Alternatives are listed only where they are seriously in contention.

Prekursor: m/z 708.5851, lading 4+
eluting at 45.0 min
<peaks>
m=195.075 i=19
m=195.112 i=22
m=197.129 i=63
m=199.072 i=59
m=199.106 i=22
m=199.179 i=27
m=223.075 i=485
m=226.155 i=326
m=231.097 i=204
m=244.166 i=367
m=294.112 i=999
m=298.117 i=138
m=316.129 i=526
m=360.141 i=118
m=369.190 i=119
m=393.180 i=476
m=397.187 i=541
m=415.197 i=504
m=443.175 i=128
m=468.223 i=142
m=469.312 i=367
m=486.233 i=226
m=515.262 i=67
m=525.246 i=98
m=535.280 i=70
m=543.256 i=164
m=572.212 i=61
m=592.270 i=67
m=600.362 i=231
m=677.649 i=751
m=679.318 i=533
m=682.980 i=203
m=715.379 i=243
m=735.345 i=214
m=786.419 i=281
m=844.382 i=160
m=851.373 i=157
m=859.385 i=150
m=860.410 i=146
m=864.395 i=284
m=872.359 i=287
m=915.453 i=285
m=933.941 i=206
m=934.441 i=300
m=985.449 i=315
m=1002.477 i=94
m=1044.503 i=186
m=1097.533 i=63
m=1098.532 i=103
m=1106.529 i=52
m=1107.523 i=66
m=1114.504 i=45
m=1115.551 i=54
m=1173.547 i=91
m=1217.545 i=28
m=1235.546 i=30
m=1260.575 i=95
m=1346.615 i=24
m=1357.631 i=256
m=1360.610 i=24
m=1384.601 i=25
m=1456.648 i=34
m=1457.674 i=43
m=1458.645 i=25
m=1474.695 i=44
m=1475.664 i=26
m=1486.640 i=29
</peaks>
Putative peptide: QADSETKEIITEEPSEEEADMPKPK (confidence 99%)
Elemental formula: C118H191N29O49S | Calculated mass: 2830.3066 Da | Precursor error: +1.7 ppm | Bond coverage: 12 of 24 | Organism: Mus musculus
Ion assignments: 679.32 is y12 2+ | 244.17 is y2 | 469.31 is y4 | 226.16 is y2-H2O | 985.45 is b9-NH3 | 872.36 is b8-NH3 | 915.45 is y8 | 786.42 is y7 | 1357.63 is y12 | 715.38 is y6 | 600.36 is y5 | 1044.50 is y9 | 443.18 is int(EEPS) | 360.14 is int(TEE) | 1098.53 is b10-NH3 | 1260.58 is y11 | 1002.48 is b9 | 1173.55 is y10 | 1097.53 is b10-H2O | 1115.55 is b10 | 1474.70 is b13 | 1457.67 is b13-NH3

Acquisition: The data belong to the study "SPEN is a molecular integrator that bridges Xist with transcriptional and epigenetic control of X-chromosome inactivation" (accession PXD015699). The sample was obtained from Mus musculus. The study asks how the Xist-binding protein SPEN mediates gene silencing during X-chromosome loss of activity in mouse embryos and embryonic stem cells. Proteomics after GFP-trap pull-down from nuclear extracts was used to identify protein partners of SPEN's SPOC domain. Conditions of this sample: material: nuclear extract; extract: GFP-trap immunoprecipitate. Digested with trypsin. Spectra were acquired by HCD fragmentation; the instrument was Q Exactive HF-X.